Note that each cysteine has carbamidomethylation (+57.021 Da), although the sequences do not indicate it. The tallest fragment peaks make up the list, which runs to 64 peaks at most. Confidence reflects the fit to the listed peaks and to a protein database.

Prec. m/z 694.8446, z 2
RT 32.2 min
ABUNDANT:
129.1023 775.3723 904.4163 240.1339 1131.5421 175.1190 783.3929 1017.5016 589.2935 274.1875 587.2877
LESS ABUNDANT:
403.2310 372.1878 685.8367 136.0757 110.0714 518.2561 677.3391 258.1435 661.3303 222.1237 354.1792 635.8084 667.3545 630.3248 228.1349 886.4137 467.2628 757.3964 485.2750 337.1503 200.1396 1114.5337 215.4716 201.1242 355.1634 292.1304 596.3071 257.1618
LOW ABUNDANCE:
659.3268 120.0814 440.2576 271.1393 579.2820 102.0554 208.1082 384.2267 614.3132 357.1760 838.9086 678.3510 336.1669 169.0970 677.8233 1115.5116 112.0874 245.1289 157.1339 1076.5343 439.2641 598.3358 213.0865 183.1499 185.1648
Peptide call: EKNLEWADEVR
Certainty: firm
Other candidates: nothing close
Calculated mass: 1387.6732 Da; Error: +1.0 ppm; Backbone bonds with an ion: 10 of 10; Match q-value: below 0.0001; Protein's organism: Frankia alni; Observed mass: 1387.675 Da; Order not fixed by the main ion series: none
Fragment annotation:
  102.0554 a1
  112.0874 imm(R-NH3)
  175.1190 y1
  200.1396 internal-NL-CO
  228.1349 internal-NL
  240.1339 b2-H2O
  257.1618 y2-NH3
  258.1435 b2
  274.1875 y2
  354.1792 b3-H2O
  355.1634 b3-NH3
  357.1760 internal-NLE
  372.1878 b3
  403.2310 y3
  467.2628 b4-H2O
  485.2750 b4
  518.2561 y4
  589.2935 y5
  596.3071 b5-H2O
  614.3132 b5
  630.3248 y10 2+
  685.8367 precursor-H2O 2+
  775.3723 y6
  886.4137 y7-H2O
  904.4163 y7
  1017.5016 y8
  1115.5116 b9
  1131.5421 y9

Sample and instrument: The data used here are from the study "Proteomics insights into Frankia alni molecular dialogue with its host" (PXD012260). Sampled organism(s): Frankia alni ACN14a. Recorded for this sample: strain: ACN14a. Proteolytic enzyme: trypsin. These spectra were measured on Q Exactive.